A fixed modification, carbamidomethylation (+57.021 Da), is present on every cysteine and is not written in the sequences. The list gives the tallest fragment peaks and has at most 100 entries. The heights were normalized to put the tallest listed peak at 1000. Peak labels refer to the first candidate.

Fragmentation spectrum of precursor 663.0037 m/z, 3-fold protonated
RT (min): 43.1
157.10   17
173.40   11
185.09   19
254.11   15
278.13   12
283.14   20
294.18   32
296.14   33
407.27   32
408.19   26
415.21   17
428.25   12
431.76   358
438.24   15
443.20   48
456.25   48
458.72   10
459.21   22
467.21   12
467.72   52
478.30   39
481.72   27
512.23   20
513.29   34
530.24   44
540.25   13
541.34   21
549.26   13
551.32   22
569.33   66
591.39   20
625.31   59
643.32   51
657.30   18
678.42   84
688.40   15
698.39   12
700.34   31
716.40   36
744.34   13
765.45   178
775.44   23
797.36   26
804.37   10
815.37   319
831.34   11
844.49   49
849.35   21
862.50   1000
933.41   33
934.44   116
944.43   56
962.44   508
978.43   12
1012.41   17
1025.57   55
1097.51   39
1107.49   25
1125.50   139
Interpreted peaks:
- y8, 862.50
- b9, 962.44
- y8^2+, 431.76
- b8, 815.37
- y7, 765.45
- b10, 1125.50
- a9, 934.44
- y6, 678.42
- int(PSSLAL), 569.33
- b6-H2O, 625.31
- b9-H2O, 944.43
- y9, 1025.57
- b6, 643.32
- y8-H2O, 844.49
- b4, 443.20
- int(PSSLA), 456.25
- b5, 530.24
- y4, 478.30
- a10, 1097.51
- y9^2+, 513.29
- b3, 296.14
- y3, 407.27
- y2, 294.18
- b7, 700.34
- b9^2+, 481.72
- b8-H2O, 797.36
- b8^2+, 408.19
- b10-H2O, 1107.49
- y5, 591.39
- b5-H2O, 512.23
- int(PS), 185.09
- int(PS-CO), 157.10
- a4, 415.21
- b3-H2O, 278.13
Matches:
1) ASHFSIGDFYPSSLALFK - 99%
Chemical formula: C95H135N21O26
Error: +0.3 ppm
Bond coverage: 14 of 17
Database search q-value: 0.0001
Protein's organism: Ferrimicrobium acidiphilum
Measured neutral mass: 1985.989 Da
Order not shown by the fragments: A1-H3, F17-K18

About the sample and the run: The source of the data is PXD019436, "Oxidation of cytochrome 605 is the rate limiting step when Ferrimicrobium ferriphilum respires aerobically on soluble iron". The sample under study is from Ferrimicrobium acidiphilum DSM 19497. Sample details: run type: fraction series; strain: DSM 19497; material: cells; fraction: basic reverse phase fraction 05. Proteolysis: trypsin. Measured on Orbitrap Fusion (HCD).